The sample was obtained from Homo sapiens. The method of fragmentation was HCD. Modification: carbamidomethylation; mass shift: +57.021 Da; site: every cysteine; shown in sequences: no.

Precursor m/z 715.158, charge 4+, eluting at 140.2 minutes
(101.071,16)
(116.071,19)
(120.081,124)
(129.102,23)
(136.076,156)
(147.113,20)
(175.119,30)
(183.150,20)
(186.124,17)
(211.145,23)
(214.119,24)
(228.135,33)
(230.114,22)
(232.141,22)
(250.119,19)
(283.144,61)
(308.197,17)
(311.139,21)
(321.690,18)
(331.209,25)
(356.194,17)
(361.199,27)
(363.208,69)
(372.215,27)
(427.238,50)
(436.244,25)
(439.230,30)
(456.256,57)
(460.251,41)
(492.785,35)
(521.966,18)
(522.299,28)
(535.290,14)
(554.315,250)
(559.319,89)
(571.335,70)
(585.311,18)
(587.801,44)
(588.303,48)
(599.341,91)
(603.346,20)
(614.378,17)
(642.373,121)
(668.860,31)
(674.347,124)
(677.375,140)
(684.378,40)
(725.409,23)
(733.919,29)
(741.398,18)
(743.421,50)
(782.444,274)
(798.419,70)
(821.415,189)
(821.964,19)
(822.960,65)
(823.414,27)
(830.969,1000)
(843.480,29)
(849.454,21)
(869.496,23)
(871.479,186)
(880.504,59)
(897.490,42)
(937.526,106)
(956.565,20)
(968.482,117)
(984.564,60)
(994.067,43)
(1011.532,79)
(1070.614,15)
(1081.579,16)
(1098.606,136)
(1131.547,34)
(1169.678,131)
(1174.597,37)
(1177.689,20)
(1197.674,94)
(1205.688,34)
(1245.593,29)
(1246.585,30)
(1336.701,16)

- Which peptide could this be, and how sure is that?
  RGFPLATQLNVPPLPPRGFPFVPPSR
Probability correct: 99%

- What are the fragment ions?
  830.969 y15++ | 782.444 y14++ | 554.315 y15+++ | 871.479 b8+ | 677.375 y12++ | 1098.606 b10+ | 1169.678 a11+ | 120.081 imm F | 642.373 b6+ | 937.526 y17++ | 1197.674 b11+ | 599.341 b11++ | 571.335 b5+ | 363.208 b7-H2O++ | 984.564 b9+ | 880.504 y16++ | 456.256 y4+ | 743.421 b7+ | 427.238 b8-H2O++ | 994.067 y18++ | 684.378 y6-H2O+ | 492.785 b9++ | 228.135 internal-LN | 668.860 y12-NH3++ | 175.119 y1+ | 439.230 y4-NH3+ | 843.480 a8+ | 733.919 y13++ | 522.299 y14+++ iso1 | 361.199 b3+ | 372.215 b7++ | 436.244 b8++ | 214.119 internal-NV | 211.145 internal-PL | 725.409 b7-H2O+ | 230.114 internal-TQ | 183.150 internal-PL-CO | 956.565 a9+ | 821.964 y15-H2O++ | 321.690 b6++ | 521.966 y14+++ | 186.124 internal-NV-CO | 308.197 internal-PPL | 356.194 internal-QLN | 614.378 a6+ | 101.071 imm Q | 1081.579 b10-NH3+ | 1070.614 a10+

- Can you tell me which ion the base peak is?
  The peak at m/z 830.969 comes from y15++, that is, the last 15 residues (PPLPPRGFPFVPPSR), charge 2+.

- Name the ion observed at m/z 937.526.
  Peak at m/z 937.526, assigned y17++: the last 17 residues (NVPPLPPRGFPFVPPSR), charge 2+.

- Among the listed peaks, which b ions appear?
  b3, b5, b6, b7, b8, b9, b10 and b11.

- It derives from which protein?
  Proline-rich protein 27 (PRR27, Q6MZM9), residues 91 to 116.